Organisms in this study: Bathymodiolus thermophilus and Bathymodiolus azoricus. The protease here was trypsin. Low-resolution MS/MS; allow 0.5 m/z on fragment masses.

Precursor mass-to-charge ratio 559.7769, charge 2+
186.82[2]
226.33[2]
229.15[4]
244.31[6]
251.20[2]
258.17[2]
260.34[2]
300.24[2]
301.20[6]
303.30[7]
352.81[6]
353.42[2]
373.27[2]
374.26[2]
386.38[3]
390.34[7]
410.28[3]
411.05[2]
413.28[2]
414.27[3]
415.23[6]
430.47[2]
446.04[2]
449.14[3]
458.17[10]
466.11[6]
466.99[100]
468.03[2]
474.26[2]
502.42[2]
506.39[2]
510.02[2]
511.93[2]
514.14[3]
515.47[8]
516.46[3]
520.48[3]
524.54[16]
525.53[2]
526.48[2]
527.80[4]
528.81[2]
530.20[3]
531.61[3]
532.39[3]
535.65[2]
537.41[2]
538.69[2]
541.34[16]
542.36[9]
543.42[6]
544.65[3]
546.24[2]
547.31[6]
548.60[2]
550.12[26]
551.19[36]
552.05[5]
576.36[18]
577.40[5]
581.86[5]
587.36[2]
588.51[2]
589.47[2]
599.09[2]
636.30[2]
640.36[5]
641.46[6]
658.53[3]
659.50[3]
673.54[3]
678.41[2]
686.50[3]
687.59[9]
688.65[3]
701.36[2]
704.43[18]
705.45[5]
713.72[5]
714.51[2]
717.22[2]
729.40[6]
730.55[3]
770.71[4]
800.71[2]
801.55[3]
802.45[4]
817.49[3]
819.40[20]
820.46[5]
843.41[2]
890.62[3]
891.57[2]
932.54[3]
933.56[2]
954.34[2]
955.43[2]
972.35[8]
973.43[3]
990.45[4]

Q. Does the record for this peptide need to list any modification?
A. No modifications to list.

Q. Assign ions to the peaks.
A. 258.17 (y2-H2O), 300.24 (b3), 373.27 (y3-NH3), 390.34 (y3), 415.23 (b4), 466.99 (y7++), 524.54 (y8++), 551.19 (parent-H2O++), 576.36 (y4), 577.40 (y4 isotope), 686.50 (y5-H2O), 704.43 (y5), 705.45 (y5 isotope), 729.40 (b6), 730.55 (b6 isotope), 802.45 (y6-NH3), 819.40 (y6), 820.46 (y6 isotope), 843.41 (b7), 932.54 (y7), 933.56 (y7 isotope), 955.43 (b8-NH3)

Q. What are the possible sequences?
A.
1. ADIDKWNEK - 99%

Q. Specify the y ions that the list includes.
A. y3, y4, y5, y6, y7 and y8.

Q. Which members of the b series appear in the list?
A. b3, b4, b6 and b7.